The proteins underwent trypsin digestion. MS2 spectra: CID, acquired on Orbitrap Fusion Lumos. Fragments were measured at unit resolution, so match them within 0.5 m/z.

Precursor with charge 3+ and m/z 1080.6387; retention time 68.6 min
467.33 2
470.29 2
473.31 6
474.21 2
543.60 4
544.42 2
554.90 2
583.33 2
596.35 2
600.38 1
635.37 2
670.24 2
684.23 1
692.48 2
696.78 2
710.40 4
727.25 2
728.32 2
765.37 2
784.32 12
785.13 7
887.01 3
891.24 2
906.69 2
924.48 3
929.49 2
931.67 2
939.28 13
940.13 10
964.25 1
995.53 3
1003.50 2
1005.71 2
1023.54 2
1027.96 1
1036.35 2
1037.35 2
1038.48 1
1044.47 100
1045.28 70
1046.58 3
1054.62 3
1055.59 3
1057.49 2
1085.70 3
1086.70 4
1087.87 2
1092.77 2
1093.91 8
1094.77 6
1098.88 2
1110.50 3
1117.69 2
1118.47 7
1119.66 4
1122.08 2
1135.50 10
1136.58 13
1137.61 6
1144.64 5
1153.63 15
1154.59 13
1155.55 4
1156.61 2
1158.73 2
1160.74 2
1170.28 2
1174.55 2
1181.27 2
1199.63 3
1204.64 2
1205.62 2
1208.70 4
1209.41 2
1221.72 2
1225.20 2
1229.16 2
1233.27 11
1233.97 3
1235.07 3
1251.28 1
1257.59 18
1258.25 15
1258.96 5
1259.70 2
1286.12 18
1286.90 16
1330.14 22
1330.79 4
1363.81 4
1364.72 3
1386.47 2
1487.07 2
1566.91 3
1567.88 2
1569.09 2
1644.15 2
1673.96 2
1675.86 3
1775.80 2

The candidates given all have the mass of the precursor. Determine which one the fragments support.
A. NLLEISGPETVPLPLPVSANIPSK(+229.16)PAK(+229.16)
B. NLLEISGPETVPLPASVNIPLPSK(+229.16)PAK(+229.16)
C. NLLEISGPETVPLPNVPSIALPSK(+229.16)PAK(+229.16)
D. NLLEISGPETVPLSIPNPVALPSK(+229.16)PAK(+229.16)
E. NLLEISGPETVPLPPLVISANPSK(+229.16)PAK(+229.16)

NLLEISGPETVPLPNVPSIALPSK(+229.16)PAK(+229.16), labeled C. Count the b and y ions that match: 21 for A, 19 for B, 23 for C, 20 for D and 21 for E.

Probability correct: 0.99
Assigned peaks: 470.29 = b4; 670.24 = b6; 710.40 = b7-NH3; 784.32 = y11++; 929.49 = b18++; 939.28 = y14++; 995.53 = y15++; 1044.47 = y16++; 1054.62 = b10; 1085.70 = y6; 1093.91 = y17++; 1135.50 = y18-H2O++ or b11-H2O; 1136.58 = b11-NH3; 1137.61 = b11-NH3 M+1; 1153.63 = b11; 1154.59 = b11 M+1; 1170.28 = b23++; 1208.70 = y19++; 1257.59 = y20++; 1286.12 = y21++; 1363.81 = b13; 1364.72 = b13 M+1; 1566.91 = y11; 1567.88 = y11 M+1